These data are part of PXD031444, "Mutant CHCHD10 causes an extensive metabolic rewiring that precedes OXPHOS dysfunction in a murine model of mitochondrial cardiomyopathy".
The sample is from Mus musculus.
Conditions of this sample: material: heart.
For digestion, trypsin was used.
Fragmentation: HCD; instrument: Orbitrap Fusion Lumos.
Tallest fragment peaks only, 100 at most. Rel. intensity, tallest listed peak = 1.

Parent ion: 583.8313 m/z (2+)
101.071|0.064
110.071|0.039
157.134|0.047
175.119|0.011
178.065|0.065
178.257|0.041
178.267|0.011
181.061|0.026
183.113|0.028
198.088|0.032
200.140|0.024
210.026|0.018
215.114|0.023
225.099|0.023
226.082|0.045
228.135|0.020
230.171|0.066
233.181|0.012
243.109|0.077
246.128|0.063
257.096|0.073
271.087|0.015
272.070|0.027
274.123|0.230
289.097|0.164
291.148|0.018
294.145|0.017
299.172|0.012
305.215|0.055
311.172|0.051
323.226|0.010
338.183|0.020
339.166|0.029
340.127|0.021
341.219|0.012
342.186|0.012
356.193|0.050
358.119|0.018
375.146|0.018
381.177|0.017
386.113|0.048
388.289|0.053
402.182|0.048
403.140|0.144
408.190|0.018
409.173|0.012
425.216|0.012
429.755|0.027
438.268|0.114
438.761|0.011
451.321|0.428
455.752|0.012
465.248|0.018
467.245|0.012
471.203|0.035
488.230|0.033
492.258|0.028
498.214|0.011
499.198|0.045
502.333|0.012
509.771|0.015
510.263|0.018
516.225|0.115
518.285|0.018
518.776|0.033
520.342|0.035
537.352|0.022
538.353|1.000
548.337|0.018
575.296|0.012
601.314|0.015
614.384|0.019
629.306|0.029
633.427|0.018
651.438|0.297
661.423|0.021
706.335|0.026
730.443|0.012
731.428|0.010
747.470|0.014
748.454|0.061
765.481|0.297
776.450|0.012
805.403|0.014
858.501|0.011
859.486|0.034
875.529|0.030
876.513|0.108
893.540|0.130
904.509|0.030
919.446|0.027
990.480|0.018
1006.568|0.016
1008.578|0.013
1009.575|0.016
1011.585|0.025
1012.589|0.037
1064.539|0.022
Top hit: IC[Carbamidomethyl]QNLSK[TMTpro]
ID confidence: near certain
Alternatives: none
Monoisotopic mass: 1165.6450 Da | Bonds covered: 5 of 6 | From protein: Vitamin D-binding protein (Gc, P21614) | Protein positions: 285-291 | Neutral mass: 1165.648 Da
Peaks accounted for:
101.071,imm Q
200.140,internal NL-28
215.114,internal QN-28
228.135,internal NL
243.109,internal QN
246.128,a2
274.123,b2
289.097,internal C[Carbamidomethyl]Q
305.215,tag ion
356.193,internal QNL
402.182,b3
403.140,internal C[Carbamidomethyl]QN
438.268,y5-18^2
438.761,y5-17^2
451.321,y1
488.230,a4
498.214,b4-18
499.198,b4-17
516.225,b4
518.285,y6-18^2
518.776,y6-17^2
520.342,y2-18
538.353,y2
601.314,a5
629.306,b5
633.427,y3-18
651.438,y3
747.470,y4-18
748.454,y4-17
765.481,y4
875.529,y5-18
876.513,y5-17
893.540,y5